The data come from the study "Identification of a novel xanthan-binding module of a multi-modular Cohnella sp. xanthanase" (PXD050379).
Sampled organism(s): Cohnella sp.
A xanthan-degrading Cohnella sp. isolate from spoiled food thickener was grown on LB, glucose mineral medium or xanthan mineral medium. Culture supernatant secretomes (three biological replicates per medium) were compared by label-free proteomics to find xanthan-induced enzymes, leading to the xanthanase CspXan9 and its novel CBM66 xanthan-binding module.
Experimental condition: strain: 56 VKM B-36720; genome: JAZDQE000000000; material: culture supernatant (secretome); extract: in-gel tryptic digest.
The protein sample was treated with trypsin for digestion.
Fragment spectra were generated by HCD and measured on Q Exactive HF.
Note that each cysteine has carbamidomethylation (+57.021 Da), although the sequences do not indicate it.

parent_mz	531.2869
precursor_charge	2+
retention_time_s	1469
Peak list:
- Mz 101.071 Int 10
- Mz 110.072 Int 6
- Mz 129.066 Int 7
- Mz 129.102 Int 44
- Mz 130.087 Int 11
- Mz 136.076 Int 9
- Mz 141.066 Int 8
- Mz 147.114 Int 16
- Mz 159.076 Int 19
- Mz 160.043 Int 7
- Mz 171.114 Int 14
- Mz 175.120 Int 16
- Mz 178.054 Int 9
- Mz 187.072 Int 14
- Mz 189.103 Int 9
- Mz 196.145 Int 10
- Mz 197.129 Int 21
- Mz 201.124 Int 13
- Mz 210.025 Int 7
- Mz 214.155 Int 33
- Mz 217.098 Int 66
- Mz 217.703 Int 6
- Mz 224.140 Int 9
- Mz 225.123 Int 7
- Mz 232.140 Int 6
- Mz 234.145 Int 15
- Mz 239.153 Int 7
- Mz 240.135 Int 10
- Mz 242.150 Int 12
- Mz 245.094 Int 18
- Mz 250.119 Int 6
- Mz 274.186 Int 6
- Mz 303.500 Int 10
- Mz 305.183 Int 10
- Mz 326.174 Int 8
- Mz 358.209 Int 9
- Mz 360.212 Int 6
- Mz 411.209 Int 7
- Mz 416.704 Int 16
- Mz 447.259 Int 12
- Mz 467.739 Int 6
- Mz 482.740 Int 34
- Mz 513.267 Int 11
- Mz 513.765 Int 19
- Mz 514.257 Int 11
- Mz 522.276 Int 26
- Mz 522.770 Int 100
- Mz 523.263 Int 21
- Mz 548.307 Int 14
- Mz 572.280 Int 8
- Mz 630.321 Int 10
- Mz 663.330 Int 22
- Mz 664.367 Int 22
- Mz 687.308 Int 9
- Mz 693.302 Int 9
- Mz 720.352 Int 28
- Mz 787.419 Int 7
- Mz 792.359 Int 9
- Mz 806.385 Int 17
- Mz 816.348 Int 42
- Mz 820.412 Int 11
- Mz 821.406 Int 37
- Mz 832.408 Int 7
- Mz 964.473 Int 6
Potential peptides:
  QLTGNTAAASK - almost certain
Modifications: none; Molecular formula: C43H76N14O17; Theoretical neutral mass: 1060.5513 Da; Mass error: +7.5 ppm; Share of listed intensity explained: 35%; Observed mass: 1060.559 Da
Peak annotations: 101.071 [a1], 129.102 [y1-H2O], 130.087 [y1-NH3], 147.114 [y1], 214.155 [a2], 224.140 [b2-H2O], 225.123 [b2-NH3], 234.145 [y2], 242.150 [b2], 305.183 [y3], 326.174 [b3-NH3], 358.209 [y4-H2O], 447.259 [y5], 514.257 [b5], 522.276 [precursor-H2O^2], 522.770 [precursor-NH3^2], 548.307 [y6], 820.412 [y9]